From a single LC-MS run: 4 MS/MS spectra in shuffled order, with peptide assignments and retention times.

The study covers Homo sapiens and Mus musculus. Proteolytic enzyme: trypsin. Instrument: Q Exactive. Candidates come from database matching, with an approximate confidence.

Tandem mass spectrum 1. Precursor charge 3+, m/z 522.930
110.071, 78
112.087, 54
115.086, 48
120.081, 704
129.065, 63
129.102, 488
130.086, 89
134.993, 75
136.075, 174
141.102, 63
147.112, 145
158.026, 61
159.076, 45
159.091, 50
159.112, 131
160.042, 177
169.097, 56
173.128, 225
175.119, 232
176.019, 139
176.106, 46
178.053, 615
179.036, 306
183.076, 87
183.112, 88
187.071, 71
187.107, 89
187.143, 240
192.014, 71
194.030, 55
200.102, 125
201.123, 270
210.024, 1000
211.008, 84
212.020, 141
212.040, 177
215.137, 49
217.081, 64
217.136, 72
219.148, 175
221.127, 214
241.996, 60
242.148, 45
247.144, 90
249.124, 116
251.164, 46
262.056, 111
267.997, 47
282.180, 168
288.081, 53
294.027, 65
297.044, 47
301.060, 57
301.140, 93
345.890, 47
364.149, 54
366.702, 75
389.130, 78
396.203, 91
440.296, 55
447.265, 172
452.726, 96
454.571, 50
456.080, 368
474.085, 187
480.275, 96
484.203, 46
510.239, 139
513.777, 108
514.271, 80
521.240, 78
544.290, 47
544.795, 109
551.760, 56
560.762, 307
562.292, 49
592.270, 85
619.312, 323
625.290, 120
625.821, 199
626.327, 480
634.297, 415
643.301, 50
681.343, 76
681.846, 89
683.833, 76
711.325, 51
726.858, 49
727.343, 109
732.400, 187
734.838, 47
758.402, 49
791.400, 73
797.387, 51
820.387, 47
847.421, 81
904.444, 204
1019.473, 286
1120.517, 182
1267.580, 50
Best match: LSVFTDGDLGDSGKR (prob. 99%)
Annotated peaks: imm(F) = 120.081; y12²⁺ = 634.297; y6 = 619.312; y11²⁺ = 560.762; y10 = 1019.473; b2 = 201.123; y1 = 175.119; a2 = 173.128; y9 = 904.444; y7 = 732.400; b11 = 1120.517; b3-H2O = 282.180; y10²⁺ = 510.239; y12-H2O²⁺ = 625.290; y14²⁺ = 727.343; y9²⁺ = 452.726; b2-H2O = 183.112; y8 = 847.421; int TDGD = 389.130; y13²⁺ = 683.833; y7²⁺ = 366.702; y11-H2O²⁺ = 551.760; int FTD = 364.149; imm(R-NH3) = 112.087; int DGD = 288.081; y12 = 1267.580; y5 = 562.292
RT (min): 90.5

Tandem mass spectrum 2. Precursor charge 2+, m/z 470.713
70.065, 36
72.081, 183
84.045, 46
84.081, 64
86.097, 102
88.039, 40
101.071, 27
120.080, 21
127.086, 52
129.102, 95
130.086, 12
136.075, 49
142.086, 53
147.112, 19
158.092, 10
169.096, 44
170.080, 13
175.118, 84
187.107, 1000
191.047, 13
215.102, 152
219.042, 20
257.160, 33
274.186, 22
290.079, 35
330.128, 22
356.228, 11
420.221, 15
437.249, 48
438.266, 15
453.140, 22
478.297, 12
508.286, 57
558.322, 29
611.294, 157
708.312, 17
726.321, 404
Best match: DVDCAYVR (prob. 99%)
Annotated peaks: a2 = 187.107; y6 = 726.321; imm(V) = 72.081; y5 = 611.294; b2 = 215.102; y1 = 175.118; y4 = 508.286; imm(Y) = 136.075; y3 = 437.249; a1 = 88.039; int DCA = 290.079; y2-NH3 = 257.160; int DCAY = 453.140; b3 = 330.128; y2 = 274.186; int DC = 219.042; y6-H2O = 708.312; y3-NH3 = 420.221; int DC-CO = 191.047; y1-NH3 = 158.092
RT (min): 65.5

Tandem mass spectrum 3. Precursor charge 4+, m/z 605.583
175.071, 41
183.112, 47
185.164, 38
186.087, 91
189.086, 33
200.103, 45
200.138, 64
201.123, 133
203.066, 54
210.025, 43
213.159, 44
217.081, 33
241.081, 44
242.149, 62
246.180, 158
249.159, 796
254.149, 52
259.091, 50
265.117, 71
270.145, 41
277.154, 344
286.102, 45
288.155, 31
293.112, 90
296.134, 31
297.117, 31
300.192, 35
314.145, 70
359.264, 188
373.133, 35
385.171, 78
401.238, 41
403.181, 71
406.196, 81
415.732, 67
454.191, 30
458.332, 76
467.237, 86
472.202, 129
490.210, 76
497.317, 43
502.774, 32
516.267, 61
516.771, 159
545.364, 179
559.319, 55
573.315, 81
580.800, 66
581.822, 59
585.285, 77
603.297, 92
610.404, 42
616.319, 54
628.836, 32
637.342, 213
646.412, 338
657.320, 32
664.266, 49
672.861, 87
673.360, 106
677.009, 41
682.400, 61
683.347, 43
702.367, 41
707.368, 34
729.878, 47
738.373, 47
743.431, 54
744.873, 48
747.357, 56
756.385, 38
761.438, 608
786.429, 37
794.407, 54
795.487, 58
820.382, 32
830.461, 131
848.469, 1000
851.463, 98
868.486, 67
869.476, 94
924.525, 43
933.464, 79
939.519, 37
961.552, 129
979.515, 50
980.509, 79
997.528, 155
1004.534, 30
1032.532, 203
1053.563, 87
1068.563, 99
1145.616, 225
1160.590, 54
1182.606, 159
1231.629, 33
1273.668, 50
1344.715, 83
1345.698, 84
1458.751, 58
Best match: LYQ[Deamidated]EEIRVLQANISDTSVIVK (prob. 98%)
Annotated peaks: y8 = 848.469; a2 = 249.159; y7 = 761.438; b2 = 277.154; y6 = 646.412; b9 = 1145.616; b10²⁺ = 637.342; b8 = 1032.532; y3 = 359.264; y5 = 545.364; b8²⁺ = 516.771; y2 = 246.180; int IS = 201.123; y8-H2O = 830.461; y9 = 961.552; b11²⁺ isotope = 673.360; int AN = 186.087; int YQ[Deamidated] = 293.112; b11²⁺ = 672.861; b7²⁺ = 467.237; b11 = 1344.715; b9²⁺ = 573.315; b3 = 406.196; b7 = 933.464; y4 = 458.332; int DTSV = 403.181; int YQ[Deamidated]-CO = 265.117; int QAN = 314.145; y8-H2O²⁺ = 415.732; int LQ = 242.149; b12 = 1458.751; int SD = 203.066; y7-H2O = 743.431; b10 = 1273.668; int Q[Deamidated]E = 259.091; b12²⁺ = 729.878; int IS-H2O = 183.112; int QA = 200.103; int VL = 213.159; int Q[Deamidated]E-H2O = 241.081; int RVLQ = 497.317; int TSV-H2O = 270.145; int SD-CO = 175.071; int TSVI = 401.238; int VL-CO = 185.164; b13²⁺ = 786.429; int SVI = 300.192; int TS = 189.086; int DT = 217.081; int TSV = 288.155; a8 = 1004.534
RT (min): 134.3

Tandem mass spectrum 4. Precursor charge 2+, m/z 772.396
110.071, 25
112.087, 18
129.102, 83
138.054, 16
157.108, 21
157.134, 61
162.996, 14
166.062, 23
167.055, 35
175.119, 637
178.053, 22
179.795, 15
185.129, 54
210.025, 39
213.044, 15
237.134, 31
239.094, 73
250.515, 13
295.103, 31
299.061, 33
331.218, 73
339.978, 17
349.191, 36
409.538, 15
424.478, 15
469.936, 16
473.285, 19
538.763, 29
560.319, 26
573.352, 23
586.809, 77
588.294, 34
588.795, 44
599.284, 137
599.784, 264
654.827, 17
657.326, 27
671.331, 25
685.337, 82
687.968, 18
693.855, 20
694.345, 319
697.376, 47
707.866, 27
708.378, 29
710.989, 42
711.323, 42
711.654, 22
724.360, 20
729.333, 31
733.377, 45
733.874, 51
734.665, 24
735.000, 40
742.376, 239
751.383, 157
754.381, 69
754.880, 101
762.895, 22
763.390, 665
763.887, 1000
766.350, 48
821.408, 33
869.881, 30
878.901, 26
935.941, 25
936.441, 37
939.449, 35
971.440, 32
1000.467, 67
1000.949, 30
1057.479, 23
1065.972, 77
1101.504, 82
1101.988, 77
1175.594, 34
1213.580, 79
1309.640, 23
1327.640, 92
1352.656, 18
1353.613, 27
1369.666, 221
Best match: Q[Deamidated]LERENAELERR (prob. 95%)
Annotated peaks: precursor-NH3²⁺ = 763.887; precursor-H2O²⁺ = 763.390; y1 = 175.119; b11 = 1369.666; b11²⁺ = 685.337; b10 = 1213.580; y9²⁺ = 586.809; y2 = 331.218; b8 = 971.440; y11²⁺ = 707.866; b5 = 657.326; y4 = 573.352; y1-H2O = 157.108; imm(R-NH3) = 112.087; b11-NH3 = 1352.656
RT (min): 46.9